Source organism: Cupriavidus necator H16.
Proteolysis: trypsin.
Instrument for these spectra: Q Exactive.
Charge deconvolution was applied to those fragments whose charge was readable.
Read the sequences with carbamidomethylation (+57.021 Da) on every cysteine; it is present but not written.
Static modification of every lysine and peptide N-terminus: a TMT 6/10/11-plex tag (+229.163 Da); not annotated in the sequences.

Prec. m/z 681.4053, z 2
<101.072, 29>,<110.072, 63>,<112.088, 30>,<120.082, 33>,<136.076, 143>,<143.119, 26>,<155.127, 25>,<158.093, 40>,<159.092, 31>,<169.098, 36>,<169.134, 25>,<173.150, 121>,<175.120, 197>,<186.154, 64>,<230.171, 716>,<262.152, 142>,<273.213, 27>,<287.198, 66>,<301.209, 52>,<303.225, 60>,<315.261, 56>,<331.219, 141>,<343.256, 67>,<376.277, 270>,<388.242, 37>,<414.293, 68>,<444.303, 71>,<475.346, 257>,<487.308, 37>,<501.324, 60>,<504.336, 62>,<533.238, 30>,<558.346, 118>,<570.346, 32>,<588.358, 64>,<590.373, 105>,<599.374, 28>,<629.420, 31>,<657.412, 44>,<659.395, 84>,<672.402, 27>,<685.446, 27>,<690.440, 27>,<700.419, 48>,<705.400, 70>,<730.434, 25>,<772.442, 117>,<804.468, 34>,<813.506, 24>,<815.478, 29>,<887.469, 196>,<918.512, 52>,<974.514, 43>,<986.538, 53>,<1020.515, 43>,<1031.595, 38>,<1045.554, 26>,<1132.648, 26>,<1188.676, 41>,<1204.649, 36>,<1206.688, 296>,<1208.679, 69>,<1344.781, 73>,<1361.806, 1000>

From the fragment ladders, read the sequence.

In neutral form, the 2+ precursor at m/z 681.4053 has a mass of 1360.796 Da.

y series from the C-terminal end, starting value H2O + H+ (19.018):
y1 376.277: +357.259 = K(+229.16)
y2 475.346: +99.069 = V
y3 590.373: +115.027 = D
y4 705.400: +115.027 = D
y5 804.468: +99.068 = V
y6 918.512: +114.044 = N
y7 1031.595: +113.083 = L/I
Last y ion to MH+: 330.21 = T with the terminal +229.16

b ladder from the N-terminus, baseline proton = 1.007:
b1 331.219: +330.212 = T with the terminal +229.16
b2 444.303: +113.084 = L/I
b3 558.346: +114.043 = N
b4 657.412: +99.066 = V
b5 772.442: +115.030 = D
b6 887.469: +115.027 = D
b7 986.538: +99.069 = V
Step from the final b ion to the whole peptide (MH+ - H2O): 357.25 = K(+229.16)

The peptide TLNVDDVK is the match, with a theoretical mass of 1360.797 Da. The masses do not tell L from I, so that choice is not read from the ladders.

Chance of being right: 0.99
Identified fragments: tag ion 230.17; a1 303.23; b1 331.22; y1 376.28; b2 444.30; y2 475.35; b3 558.35; y3 590.37; a4 629.42; b4 657.41; parent-H2O 2+ 672.40; y4 705.40; b5 772.44; y5 804.47; b6 887.47; y6 918.51; b7 986.54; y7 1031.60; parent 1361.81